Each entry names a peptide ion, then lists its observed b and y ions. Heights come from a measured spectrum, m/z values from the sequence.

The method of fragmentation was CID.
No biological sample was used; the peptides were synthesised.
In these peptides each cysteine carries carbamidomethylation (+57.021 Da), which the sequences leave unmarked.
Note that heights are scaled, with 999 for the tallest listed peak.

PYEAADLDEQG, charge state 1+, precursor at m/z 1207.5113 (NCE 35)
  390.166;80 b3
  448.167;10 y4
  461.203;120 b4
  532.240;170 b5
  561.251;20 y5
  647.267;500 b6
  676.278;20 y6
  747.316;80 y7
  760.351;280 b7
  818.353;70 y8
  875.378;879 b8
  947.395;90 y9
  1004.421;509 b9
  1110.459;10 y10
  1132.479;999 b10

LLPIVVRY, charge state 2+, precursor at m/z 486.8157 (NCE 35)
  182.081;20 y1
  227.175;80 b2
  373.732;999 y6^2
  396.279;10 b7^2
  437.251;10 y3
  536.319;30 y4
  746.456;250 y6
  791.550;30 b7

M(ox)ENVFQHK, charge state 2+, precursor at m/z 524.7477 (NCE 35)
  277.085;320 b2
  284.172;260 y2
  386.709;140 y6^2
  391.128;260 b3
  412.230;180 y3
  451.695;80 b7^2
  490.197;569 b4
  559.299;999 y4
  637.265;110 b5
  658.367;330 y5
  765.324;120 b6
  772.410;749 y6
  901.453;80 y7
  902.383;220 b7

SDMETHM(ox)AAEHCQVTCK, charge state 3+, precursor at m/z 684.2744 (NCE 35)
  307.143;70 y2
  334.107;46 b3
  398.178;23 y6^2
  408.191;139 y3
  463.149;46 b4
  466.707;302 y7^2
  507.260;93 y4
  531.229;70 y8^2
  564.197;93 b5
  566.747;139 y9^2
  602.266;186 y10^2
  628.737;186 b11^2
  635.318;139 y5
  675.784;558 y11^2
  701.256;70 b6
  708.753;46 b12^2
  744.313;558 y12^2
  772.782;139 b13^2
  795.349;999 y6
  822.316;186 b14^2
  848.291;93 b7
  859.358;511 y14^2
  872.840;46 b15^2
  919.328;46 b8
  924.878;372 y15^2
  932.408;116 y7
  952.855;116 b16^2
  982.392;23 y16^2
  990.366;46 b9
  1061.450;23 y8
  1119.408;116 b10

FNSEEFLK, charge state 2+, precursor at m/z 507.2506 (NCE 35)
  147.113;50 y1
  260.197;80 y2
  262.119;400 b2
  268.658;10 y4^2
  333.179;20 y5^2
  349.151;40 b3
  376.695;40 y6^2
  407.265;110 y3
  433.716;60 y7^2
  478.193;210 b4
  536.308;160 y4
  607.236;70 b5
  665.350;110 y5
  752.383;999 y6
  754.304;40 b6
  866.425;160 y7
  867.388;190 b7